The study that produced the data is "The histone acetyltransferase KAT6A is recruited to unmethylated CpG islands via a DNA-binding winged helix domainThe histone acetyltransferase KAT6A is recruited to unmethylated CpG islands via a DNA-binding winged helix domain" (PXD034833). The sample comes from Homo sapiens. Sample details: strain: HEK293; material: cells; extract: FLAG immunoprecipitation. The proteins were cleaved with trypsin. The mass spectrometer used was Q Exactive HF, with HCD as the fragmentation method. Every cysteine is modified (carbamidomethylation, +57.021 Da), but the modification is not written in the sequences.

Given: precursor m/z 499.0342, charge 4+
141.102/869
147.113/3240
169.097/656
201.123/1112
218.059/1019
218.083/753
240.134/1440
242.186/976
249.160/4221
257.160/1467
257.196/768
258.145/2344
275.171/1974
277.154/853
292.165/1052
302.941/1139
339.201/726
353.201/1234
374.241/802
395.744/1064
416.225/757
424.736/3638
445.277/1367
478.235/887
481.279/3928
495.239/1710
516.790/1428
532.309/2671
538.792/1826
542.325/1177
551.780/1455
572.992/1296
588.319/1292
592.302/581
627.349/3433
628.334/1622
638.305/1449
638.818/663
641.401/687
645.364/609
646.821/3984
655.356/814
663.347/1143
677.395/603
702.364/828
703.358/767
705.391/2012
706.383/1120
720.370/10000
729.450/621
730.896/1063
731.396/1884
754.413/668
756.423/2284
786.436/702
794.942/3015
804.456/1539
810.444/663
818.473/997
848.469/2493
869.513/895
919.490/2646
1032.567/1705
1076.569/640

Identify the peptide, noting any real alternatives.
IYKKGDIVDIKGMGTVQK
Probability correct: 99%

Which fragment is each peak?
{"y1": 147.11, "internal TV": 201.12, "internal IK": 242.19, "a2": 249.16, "y2-H2O": 257.16, "internal KK": 257.20, "y2-NH3": 258.15, "y2": 275.17, "b2": 277.15, "internal YK": 292.17, "b6++": 353.20, "y3": 374.24, "y8-NH3++": 416.23, "y8++": 424.74, "y9++": 481.28, "b9++": 516.79, "y5": 532.31, "y10++": 538.79, "y16+++": 572.99, "y11++": 588.32, "y17+++": 627.35, "y6": 663.35, "a6": 677.40, "y7-H2O": 702.36, "b6": 705.39, "y7": 720.37, "y14++": 730.90, "y14++ isotope": 731.40, "y15-NH3++": 786.44, "y15++": 794.94, "b15++": 810.44, "b7": 818.47, "y8": 848.47, "b9": 1032.57, "y10": 1076.57}

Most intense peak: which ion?
The ion observed at m/z 720.370 is y7. It represents the last 7 residues (GMGTVQK), charge 1+.